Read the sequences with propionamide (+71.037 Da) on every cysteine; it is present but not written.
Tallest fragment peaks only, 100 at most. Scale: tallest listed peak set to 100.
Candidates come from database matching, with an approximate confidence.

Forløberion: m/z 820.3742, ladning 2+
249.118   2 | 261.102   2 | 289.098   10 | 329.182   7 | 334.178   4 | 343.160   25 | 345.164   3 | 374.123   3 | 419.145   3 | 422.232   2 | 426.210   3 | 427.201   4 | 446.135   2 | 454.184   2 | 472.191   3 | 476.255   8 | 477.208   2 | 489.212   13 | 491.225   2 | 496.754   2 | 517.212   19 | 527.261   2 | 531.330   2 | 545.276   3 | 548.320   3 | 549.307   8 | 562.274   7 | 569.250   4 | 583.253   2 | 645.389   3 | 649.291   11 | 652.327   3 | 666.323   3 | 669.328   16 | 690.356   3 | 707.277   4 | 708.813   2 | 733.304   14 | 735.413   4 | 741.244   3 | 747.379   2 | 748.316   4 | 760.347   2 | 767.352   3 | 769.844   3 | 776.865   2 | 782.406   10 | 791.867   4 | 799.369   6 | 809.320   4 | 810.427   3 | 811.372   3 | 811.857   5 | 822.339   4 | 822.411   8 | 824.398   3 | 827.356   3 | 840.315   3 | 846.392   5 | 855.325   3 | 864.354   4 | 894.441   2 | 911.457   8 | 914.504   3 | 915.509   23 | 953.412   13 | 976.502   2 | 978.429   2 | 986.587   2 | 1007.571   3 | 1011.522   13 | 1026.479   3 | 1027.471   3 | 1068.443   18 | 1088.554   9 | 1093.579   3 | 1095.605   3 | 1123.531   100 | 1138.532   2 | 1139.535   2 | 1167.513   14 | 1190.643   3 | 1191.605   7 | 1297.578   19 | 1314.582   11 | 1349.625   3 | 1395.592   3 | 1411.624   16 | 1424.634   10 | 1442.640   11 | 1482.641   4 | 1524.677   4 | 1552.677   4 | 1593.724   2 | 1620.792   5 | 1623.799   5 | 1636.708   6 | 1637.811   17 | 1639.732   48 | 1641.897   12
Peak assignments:
mz,ion
669.328,y5
782.406,y6
911.457,y7
1026.479,y8
1123.531,y9
562.274,y9++
1297.578,y10
649.291,y10++
1411.624,y11
343.160,b3
517.212,b4
840.315,b7-H2O
953.412,b8-H2O
489.212,a4
811.372,parent-H2O++
811.857,parent-NH3++
1639.732,parent
733.304,int(PDELYD)
Matches:
#1 VENCPDELYDIMK [high]
Chemical formula: C70H110N16O25S2
Matched intensity: 46%
Precursor neutral mass: 1638.734 Da

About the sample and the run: The biological material was derived from Homo sapiens. The sample: material: cerebral cortex; clinical group: Alzheimer disease; extract: sarkosyl-insoluble fraction. enzyme=trypsin. The instrument in this experiment was timsTOF Pro.